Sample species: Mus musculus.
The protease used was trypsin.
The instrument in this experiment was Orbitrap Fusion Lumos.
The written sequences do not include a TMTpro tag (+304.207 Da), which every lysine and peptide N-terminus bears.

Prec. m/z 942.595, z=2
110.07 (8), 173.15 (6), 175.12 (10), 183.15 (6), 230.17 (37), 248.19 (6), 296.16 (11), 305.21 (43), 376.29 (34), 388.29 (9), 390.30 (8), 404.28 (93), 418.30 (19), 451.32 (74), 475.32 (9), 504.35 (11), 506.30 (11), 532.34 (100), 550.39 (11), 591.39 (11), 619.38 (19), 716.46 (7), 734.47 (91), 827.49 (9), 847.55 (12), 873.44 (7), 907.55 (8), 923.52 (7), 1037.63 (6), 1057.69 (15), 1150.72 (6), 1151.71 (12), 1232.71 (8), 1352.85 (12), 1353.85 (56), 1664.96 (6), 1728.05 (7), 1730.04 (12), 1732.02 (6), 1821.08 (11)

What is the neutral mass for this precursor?
1883.175 Da, which is the difference m/z − 1.00728 multiplied by 2.

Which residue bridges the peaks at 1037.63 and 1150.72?
It works out to 113.09, which fits leucine or isoleucine (L/I) (residue mass 113.08).

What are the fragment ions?
y(1) 451.32, y(2) 550.39, y(4) 734.47, y(5) 847.55, y(7) 1057.69, y(10) 1352.85, b(1) 404.28, b(2) 532.34, b(5) 827.49, b(7) 1037.63, b(8) 1150.72, y(4)-H2O 716.46, a(1) 376.29, a(2) 504.35, int PPT 296.16, int PPTPL 506.30, int PPTPLL 619.38, cleaved tag 305.21

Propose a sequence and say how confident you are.
VQPPTPLLPSVK
Match probability: 99%

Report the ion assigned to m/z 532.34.
m/z 532.34, ion b(2), the first 2 residues (VQ), charge 1+.